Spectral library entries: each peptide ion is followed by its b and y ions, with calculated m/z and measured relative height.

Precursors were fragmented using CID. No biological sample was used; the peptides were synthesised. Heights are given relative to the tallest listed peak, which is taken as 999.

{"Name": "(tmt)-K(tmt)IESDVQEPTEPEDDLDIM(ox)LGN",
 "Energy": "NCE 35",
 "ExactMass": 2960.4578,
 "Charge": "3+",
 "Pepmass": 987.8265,
 "mz_array": [415.28, 450.20, 516.31, 565.84, 587.43, 629.87, 678.31, 694.40, 742.92, 793.45, 829.55, 857.97, 906.42, 916.59, 971.01, 1028.53, 1031.61, 1086.04, 1130.68, 1142.58, 1200.10, 1247.55, 1256.64, 1258.74, 1330.16, 1376.59, 1386.70, 1387.78, 1415.21, 1574.69, 1703.73],
 "intensity_array": [10, 40, 100, 40, 30, 200, 10, 829, 10, 100, 10, 999, 10, 10, 50, 30, 20, 40, 20, 130, 110, 400, 340, 20, 170, 20, 30, 30, 10, 120, 20],
 "ann": ["b(3)++", "y(4)+", "b(5)++", "b(6)++", "b(1)+", "b(7)++", "y(6)+", "b(8)++", "b(9)++", "b(10)++", "b(3)+", "b(11)++", "y(8)+", "b(4)+", "b(13)++", "b(14)++", "b(5)+", "b(15)++", "b(6)+", "b(16)++", "b(17)++", "y(11)+", "b(18)++", "b(7)+", "b(19)++", "y(12)+", "b(20)++", "b(8)+", "b(21)++", "y(14)+", "y(15)+"]}

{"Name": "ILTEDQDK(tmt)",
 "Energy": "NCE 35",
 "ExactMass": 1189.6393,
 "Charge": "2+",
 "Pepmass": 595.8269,
 "mz_array": [227.18, 328.22, 367.70, 376.28, 432.22, 457.27, 482.74, 491.30, 539.28, 572.29, 619.36, 700.35, 734.39, 815.38, 863.43, 964.48, 1077.56],
 "intensity_array": [210, 140, 70, 549, 150, 120, 999, 619, 160, 549, 330, 240, 559, 480, 250, 699, 30],
 "ann": ["b(2)+", "b(3)+", "y(4)++", "y(1)+", "y(5)++", "b(4)+", "y(6)++", "y(2)+", "y(7)++", "b(5)+", "y(3)+", "b(6)+", "y(4)+", "b(7)+", "y(5)+", "y(6)+", "y(7)+"]}

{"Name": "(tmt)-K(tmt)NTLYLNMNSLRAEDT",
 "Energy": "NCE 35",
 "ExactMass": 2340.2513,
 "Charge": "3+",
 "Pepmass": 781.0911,
 "mz_array": [351.24, 401.76, 458.31, 539.84, 587.43, 591.27, 596.38, 653.40, 701.47, 704.36, 718.92, 770.38, 791.39, 802.52, 819.46, 820.90, 876.00, 905.43, 915.60, 954.05, 1036.47, 1054.09, 1078.67, 1111.60, 1150.52, 1191.75, 1263.60, 1426.66],
 "intensity_array": [77, 307, 423, 999, 38, 77, 576, 500, 38, 77, 269, 38, 77, 38, 154, 38, 38, 231, 115, 115, 192, 115, 77, 38, 307, 38, 154, 115],
 "ann": ["b(2)++", "b(3)++", "b(4)++", "b(5)++", "b(1)+", "y(5)+", "b(6)++", "b(7)++", "b(2)+", "y(6)+", "b(8)++", "y(13)++", "y(7)+", "b(3)+", "b(10)++", "y(14)++", "b(11)++", "y(8)+", "b(4)+", "b(12)++", "y(9)+", "b(14)++", "b(5)+", "b(15)++", "y(10)+", "b(6)+", "y(11)+", "y(12)+"]}

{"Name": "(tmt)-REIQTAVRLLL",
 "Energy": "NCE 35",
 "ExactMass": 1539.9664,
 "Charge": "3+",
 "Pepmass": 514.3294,
 "mz_array": [193.64, 245.19, 258.16, 314.70, 378.73, 386.27, 429.26, 457.30, 464.77, 613.44, 628.40, 648.90, 684.48, 705.44, 785.52, 913.58, 1026.67, 1027.61],
 "intensity_array": [125, 250, 500, 125, 625, 250, 375, 250, 999, 625, 250, 125, 999, 250, 999, 125, 250, 125],
 "ann": ["b(1)++", "y(2)+", "b(2)++", "b(3)++", "b(4)++", "b(1)+", "b(5)++", "y(8)++", "b(6)++", "y(5)+", "b(3)+", "b(9)++", "y(6)+", "b(10)++", "y(7)+", "y(8)+", "y(9)+", "b(7)+"]}

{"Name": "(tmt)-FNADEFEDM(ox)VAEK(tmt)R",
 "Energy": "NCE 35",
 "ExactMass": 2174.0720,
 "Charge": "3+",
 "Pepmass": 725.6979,
 "mz_array": [266.69, 489.78, 547.30, 677.35, 685.35, 749.87, 806.39, 978.56, 1000.99, 1197.53],
 "intensity_array": [250, 999, 250, 749, 250, 500, 250, 500, 250, 500],
 "ann": ["y(2)++", "y(6)++", "y(7)++", "b(4)+", "y(9)++", "y(10)++", "b(5)+", "y(6)+", "b(13)++", "b(8)+"]}

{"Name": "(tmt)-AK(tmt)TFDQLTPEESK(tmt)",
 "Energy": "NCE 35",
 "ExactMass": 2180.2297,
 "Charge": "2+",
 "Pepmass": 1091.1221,
 "mz_array": [376.28, 463.31, 575.34, 592.35, 638.34, 658.47, 721.39, 730.93, 759.51, 795.45, 818.45, 859.97, 903.49, 906.58, 919.49, 941.02, 1021.61, 1032.58, 1149.67, 1160.64, 1262.75, 1275.66, 1363.80, 1422.73, 1523.78, 1589.89, 1718.94, 1805.97, 1881.04],
 "intensity_array": [60, 150, 30, 130, 10, 90, 20, 30, 30, 10, 659, 30, 30, 50, 210, 70, 999, 100, 110, 390, 160, 50, 230, 40, 60, 70, 70, 20, 10],
 "ann": ["y(1)+", "y(2)+", "b(6)++", "y(3)+", "y(9)++", "b(2)+", "y(4)+", "b(9)++", "b(3)+", "b(10)++", "y(5)+", "b(11)++", "b(12)++", "b(4)+", "y(6)+", "y(12)++", "b(5)+", "y(7)+", "b(6)+", "y(8)+", "b(7)+", "y(9)+", "b(8)+", "y(10)+", "y(11)+", "b(10)+", "b(11)+", "b(12)+", "y(12)+"]}

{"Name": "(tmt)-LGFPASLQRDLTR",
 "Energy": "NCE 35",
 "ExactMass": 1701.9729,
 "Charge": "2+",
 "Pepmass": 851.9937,
 "mz_array": [343.25, 389.25, 400.28, 504.28, 547.34, 578.83, 600.36, 644.40, 652.36, 657.87, 680.87, 714.41, 715.43, 764.94, 788.44, 802.47, 901.52, 915.55, 988.55, 1043.61, 1156.64, 1199.71, 1314.74, 1360.73, 1427.82, 1528.87],
 "intensity_array": [127, 509, 200, 182, 509, 54, 73, 36, 36, 254, 73, 73, 145, 327, 36, 91, 18, 91, 18, 109, 200, 145, 999, 73, 36, 200],
 "ann": ["b(1)+", "y(3)+", "b(2)+", "y(4)+", "b(3)+", "y(10)++", "b(9)++", "b(4)+", "y(11)++", "b(10)++", "y(12)++", "b(11)++", "b(5)+", "b(12)++", "y(6)+", "b(6)+", "y(7)+", "b(7)+", "y(8)+", "b(8)+", "y(10)+", "b(9)+", "b(10)+", "y(12)+", "b(11)+", "b(12)+"]}

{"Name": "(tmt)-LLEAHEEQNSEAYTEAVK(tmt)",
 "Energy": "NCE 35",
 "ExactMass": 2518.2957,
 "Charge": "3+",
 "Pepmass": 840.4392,
 "mz_array": [343.25, 376.28, 397.24, 456.34, 461.76, 475.34, 526.28, 546.38, 585.38, 590.31, 647.34, 656.42, 675.42, 690.85, 755.37, 776.47, 790.89, 793.48, 799.40, 863.92, 872.42, 922.52, 932.45, 939.53, 967.97, 987.47, 1010.57, 1022.99, 1051.56, 1072.52, 1139.61, 1179.62, 1226.65, 1293.66, 1340.69],
 "intensity_array": [20, 370, 10, 20, 50, 250, 90, 340, 90, 120, 240, 90, 250, 170, 480, 430, 999, 60, 20, 70, 440, 170, 20, 280, 90, 370, 180, 639, 40, 420, 50, 30, 50, 20, 30],
 "ann": ["b(1)+", "y(1)+", "b(5)++", "b(2)+", "b(6)++", "y(2)+", "b(7)++", "y(3)+", "b(3)+", "b(8)++", "b(9)++", "b(4)+", "y(4)+", "b(10)++", "b(11)++", "y(5)+", "b(12)++", "b(5)+", "y(12)++", "y(13)++", "b(13)++", "b(6)+", "y(14)++", "y(6)+", "y(15)++", "b(15)++", "y(7)+", "b(16)++", "b(7)+", "b(17)++", "y(8)+", "b(8)+", "y(9)+", "b(9)+", "y(10)+"]}

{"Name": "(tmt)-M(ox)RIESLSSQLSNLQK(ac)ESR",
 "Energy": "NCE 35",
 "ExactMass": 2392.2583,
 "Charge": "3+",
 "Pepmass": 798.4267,
 "mz_array": [262.15, 345.18, 377.21, 388.22, 391.19, 401.72, 431.74, 458.75, 488.28, 502.26, 531.79, 533.31, 558.80, 561.30, 575.31, 639.34, 646.39, 666.35, 689.36, 695.88, 709.87, 739.40, 766.41, 775.43, 802.44, 809.92, 852.96, 862.47, 874.44, 916.48, 930.99, 975.55, 1002.04, 1003.52, 1009.04, 1062.58, 1066.56, 1110.08, 1116.60, 1149.61, 1244.66, 1277.67, 1331.69, 1390.76, 1418.72, 1531.81, 1618.84, 1860.97],
 "intensity_array": [190, 30, 50, 90, 120, 20, 40, 20, 40, 20, 50, 20, 70, 300, 80, 599, 30, 20, 380, 629, 60, 360, 969, 110, 120, 30, 370, 30, 40, 559, 20, 110, 180, 999, 140, 40, 420, 150, 340, 40, 60, 60, 40, 20, 30, 20, 30, 20],
 "ann": ["y(2)+", "y(5)++", "b(1)+", "b(4)++", "y(3)+", "y(6)++", "b(5)++", "y(7)++", "b(6)++", "y(8)++", "b(7)++", "b(2)+", "y(9)++", "y(4)+", "b(8)++", "b(9)++", "b(3)+", "y(11)++", "y(5)+", "b(10)++", "y(12)++", "b(11)++", "y(13)++", "b(4)+", "y(6)+", "y(14)++", "b(13)++", "b(5)+", "y(15)++", "y(7)+", "y(16)++", "b(6)+", "b(15)++", "y(8)+", "y(17)++", "b(7)+", "b(16)++", "b(17)++", "y(9)+", "b(8)+", "y(10)+", "b(9)+", "y(11)+", "b(10)+", "y(12)+", "y(13)+", "y(14)+", "y(16)+"]}

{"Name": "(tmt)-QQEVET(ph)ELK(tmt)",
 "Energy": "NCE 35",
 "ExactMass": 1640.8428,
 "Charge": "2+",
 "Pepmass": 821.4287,
 "mz_array": [358.23, 376.28, 400.21, 486.29, 489.36, 514.27, 578.79, 615.33, 618.40, 642.82, 714.40, 799.42, 843.44, 928.46, 1024.45, 1027.53, 1153.50, 1156.57, 1266.58],
 "intensity_array": [260, 779, 80, 180, 440, 50, 10, 619, 999, 70, 500, 939, 400, 130, 50, 170, 130, 20, 240],
 "ann": ["b(1)+", "y(1)+", "y(4)++", "b(2)+", "y(2)+", "y(6)++", "y(7)++", "b(3)+", "y(3)+", "y(8)++", "b(4)+", "y(4)+", "b(5)+", "y(5)+", "b(6)+", "y(6)+", "b(7)+", "y(7)+", "b(8)+"]}

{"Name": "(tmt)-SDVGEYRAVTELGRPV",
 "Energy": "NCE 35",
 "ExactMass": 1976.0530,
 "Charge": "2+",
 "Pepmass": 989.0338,
 "mz_array": [317.20, 428.26, 432.23, 531.30, 541.35, 554.29, 588.32, 603.82, 630.86, 654.34, 670.39, 695.38, 717.36, 718.86, 723.89, 771.44, 773.42, 775.41, 803.92, 830.94, 870.50, 880.42, 881.97, 930.49, 941.54, 1036.53, 1097.64, 1107.56, 1206.63, 1260.71, 1307.68, 1436.72, 1446.77, 1545.84, 1549.81, 1606.83],
 "intensity_array": [20, 20, 170, 40, 220, 10, 50, 10, 200, 10, 40, 20, 260, 120, 160, 80, 999, 130, 110, 110, 80, 90, 769, 480, 160, 50, 10, 20, 20, 200, 20, 180, 10, 50, 20, 20],
 "ann": ["b(1)+", "y(4)+", "b(2)+", "b(3)+", "y(5)+", "b(8)++", "b(4)+", "b(9)++", "y(11)++", "b(10)++", "y(6)+", "y(12)++", "b(5)+", "b(11)++", "y(13)++", "y(7)+", "y(14)++", "b(12)++", "b(13)++", "y(15)++", "y(8)+", "b(6)+", "b(14)++", "b(15)++", "y(9)+", "b(7)+", "y(10)+", "b(8)+", "b(9)+", "y(11)+", "b(10)+", "b(11)+", "y(13)+", "y(14)+", "b(12)+", "b(13)+"]}